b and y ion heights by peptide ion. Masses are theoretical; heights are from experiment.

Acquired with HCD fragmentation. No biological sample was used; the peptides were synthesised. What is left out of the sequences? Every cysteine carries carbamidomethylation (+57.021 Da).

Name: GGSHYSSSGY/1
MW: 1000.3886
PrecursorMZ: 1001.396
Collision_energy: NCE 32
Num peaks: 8
339.14 100 b4
502.20 100 b5
589.24 49 b6
663.26 7 y6
676.27 24 b7
763.30 14 b8
800.32 21 y7
820.32 10 b9

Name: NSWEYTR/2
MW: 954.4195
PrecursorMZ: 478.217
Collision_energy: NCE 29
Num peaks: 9
175.12 20 y1
202.08 21 b2
276.17 10 y2
377.68 3 y5^2+
388.16 9 b3
439.23 42 y3
568.27 100 y4
754.35 74 y5
841.38 16 y6

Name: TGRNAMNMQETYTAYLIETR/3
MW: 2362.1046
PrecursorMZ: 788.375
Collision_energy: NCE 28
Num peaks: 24
175.12 14 y1
276.17 23 y2
373.17 8 b7^2+
405.21 31 y3
438.69 15 b8^2+
500.26 4 b5
502.72 18 b9^2+
518.29 46 y4
567.24 27 b10^2+
617.77 20 b11^2+
631.30 13 b6
699.30 4 b12^2+
745.34 36 b7
749.82 5 b13^2+
794.44 90 y6
865.48 70 y7
876.38 33 b8
966.53 100 y8
1004.44 30 b9
1129.59 43 y9
1133.48 21 b10
1230.64 25 y10
1234.53 11 b11
1359.68 20 y11

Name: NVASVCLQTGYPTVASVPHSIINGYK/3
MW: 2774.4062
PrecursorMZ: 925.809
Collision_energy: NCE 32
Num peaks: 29
147.11 2 y1
214.12 54 b2
285.16 24 b3
367.20 6 y3
372.19 9 b4
471.26 4 b5
481.24 12 y4
514.78 8 y9^2+
594.32 10 y5
631.29 4 b6
692.88 4 y13^2+
707.41 3 y6
791.93 25 y15^2+
794.44 15 y7
901.98 3 y17^2+
931.50 7 y8
952.50 4 y18^2+
1028.55 100 y9
1127.62 6 y10
1153.09 3 y21^2+
1193.56 5 b11
1214.65 14 y11
1285.69 18 y12
1384.76 4 y13
1485.81 4 y14
1582.86 49 y15
1745.92 3 y16
1802.94 4 y17
1903.99 4 y18

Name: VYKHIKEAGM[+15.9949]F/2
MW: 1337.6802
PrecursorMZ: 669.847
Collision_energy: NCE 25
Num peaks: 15
263.14 18 b2
313.12 12 y2
391.23 11 b3
474.73 21 y8^2+
538.78 61 y9^2+
587.31 97 b10^2+
620.31 28 y10^2+
641.38 39 b5
698.32 48 y6
769.47 13 b6
811.40 38 y7
948.46 100 y8
969.55 15 b8
1026.57 16 b9
1076.56 19 y9

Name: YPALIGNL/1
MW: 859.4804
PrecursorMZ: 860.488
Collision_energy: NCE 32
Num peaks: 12
246.14 8 y2
261.12 37 b2
303.17 10 y3
332.16 95 b3
416.25 12 y4
445.24 100 b4
529.33 5 y5
558.33 35 b5
600.37 9 y6
615.35 10 b6
697.42 10 y7
729.39 8 b7

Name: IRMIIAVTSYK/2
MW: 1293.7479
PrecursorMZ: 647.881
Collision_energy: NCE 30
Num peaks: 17
147.11 100 y1
270.19 8 b2
310.18 60 y2
349.72 16 b6^2+
397.21 45 y3
399.26 17 b7^2+
498.26 47 y4
597.32 5 y5
627.40 28 b5
668.36 8 y6
698.44 50 b6
781.45 8 y7
797.51 74 b7
898.55 44 b8
985.59 94 b9
1025.57 24 y9
1148.65 81 b10

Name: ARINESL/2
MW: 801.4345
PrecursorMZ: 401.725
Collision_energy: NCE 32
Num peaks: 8
132.10 49 y1
219.13 25 y2
228.15 16 b2
292.66 2 b5^2+
341.23 23 b3
455.27 76 b4
584.32 100 b5
671.35 32 b6

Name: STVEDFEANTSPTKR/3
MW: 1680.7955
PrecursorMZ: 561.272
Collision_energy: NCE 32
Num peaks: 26
175.12 14 y1
189.09 48 b2
251.16 4 y4^2+
288.16 4 b3
294.68 3 y5^2+
303.21 3 y2
345.20 1 y6^2+
402.22 7 y7^2+
404.26 2 y3
417.20 2 b4
437.74 17 y8^2+
501.31 42 y4
532.22 2 b5
575.80 38 y10^2+
588.35 33 y5
633.31 64 y11^2+
679.29 1 b6
689.39 19 y6
697.83 100 y12^2+
747.37 71 y13^2+
797.89 3 y14^2+
803.44 40 y7
874.47 46 y8
1003.52 21 y9
1150.59 5 y10
1265.61 7 y11

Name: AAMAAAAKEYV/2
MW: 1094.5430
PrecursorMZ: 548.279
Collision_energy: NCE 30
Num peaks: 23
118.09 30 y1
143.08 31 b2
274.12 100 b3
281.15 22 y2
343.69 1 b8^2+
345.16 53 b4
376.20 3 y7^2+
408.21 2 b9^2+
410.19 4 y3
416.20 27 b5
477.24 8 y9^2+
487.23 17 b6
538.29 31 y4
558.27 11 b7
609.32 44 y5
680.36 59 y6
686.37 4 b8
751.40 89 y7
815.41 46 b9
822.44 66 y8
953.48 13 y9
978.47 16 b10
1024.51 3 y10

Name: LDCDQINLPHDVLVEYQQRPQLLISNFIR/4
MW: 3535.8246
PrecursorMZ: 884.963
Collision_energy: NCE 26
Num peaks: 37
175.12 6 y1
229.12 65 b2
389.15 32 b3
504.18 22 b4
592.67 6 y14^3+
632.23 38 b5
636.35 11 y5
678.91 8 y11^2+
710.83 19 b12^2+
742.94 17 y12^2+
745.32 19 b6
749.43 10 y6
767.37 11 b13^2+
806.97 22 y13^2+
823.45 30 y20^3+
855.80 100 y21^3+
859.36 16 b7
862.51 5 y7
881.43 13 b15^2+
888.50 56 y14^2+
893.50 43 y22^3+
931.51 86 y23^3+
953.02 78 y15^2+
969.21 70 y24^3+
972.45 14 b8
1002.55 71 y16^2+
1011.89 33 y25^3+
1050.23 81 y26^3+
1059.10 44 y17^2+
1103.58 60 y27^3+
1108.63 27 y18^2+
1141.92 65 y28^3+
1166.14 29 y19^2+
1200.71 6 y10
1234.67 13 y20^2+
1283.20 94 y21^2+
1396.76 8 y23^2+

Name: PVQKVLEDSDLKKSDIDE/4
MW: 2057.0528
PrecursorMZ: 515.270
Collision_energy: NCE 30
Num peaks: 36
148.06 100 y1
197.13 33 b2
263.09 57 y2
276.68 11 b5^2+
325.19 17 b3
333.22 7 b6^2+
376.17 1 y3
397.74 7 b7^2+
417.71 6 y7^2+
453.28 12 b4
455.26 11 b8^2+
474.26 97 y8^2+
494.28 3 b13^3+
498.77 3 b9^2+
523.29 1 b14^3+
552.35 12 b5
556.29 76 b10^2+
561.64 31 b15^3+
575.29 12 y10^2+
599.33 25 b16^3+
621.32 7 y16^3+
632.80 8 y11^2+
637.67 53 b17^3+
654.34 18 y17^3+
665.43 4 b6
697.32 17 y12^2+
706.33 14 y6
753.86 25 y13^2+
784.44 4 b14^2+
803.40 8 y14^2+
834.42 8 y7
841.95 14 b15^2+
867.44 8 y15^2+
909.50 4 b8
1111.56 4 b10
1224.65 1 b11

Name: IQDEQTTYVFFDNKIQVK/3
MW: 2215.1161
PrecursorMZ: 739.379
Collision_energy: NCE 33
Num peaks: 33
147.11 31 y1
242.15 72 b2
244.17 2 y4^2+
246.18 26 y2
357.18 16 b3
365.23 5 y6^2+
374.24 26 y3
422.75 3 y7^2+
486.22 8 b4
487.32 28 y4
496.28 17 y8^2+
569.82 28 y9^2+
614.28 2 b5
615.42 10 y5
619.35 19 y10^2+
700.88 15 y11^2+
715.33 2 b6
729.46 32 y6
751.41 15 y12^2+
801.93 25 y13^2+
816.37 2 b7
844.49 41 y7
865.96 3 y14^2+
921.95 2 b15^2+
930.48 6 y15^2+
987.99 18 y16^2+
991.56 64 y8
1035.51 3 b17^2+
1138.63 100 y9
1237.69 46 y10
1400.76 24 y11
1501.80 14 y12
1602.85 7 y13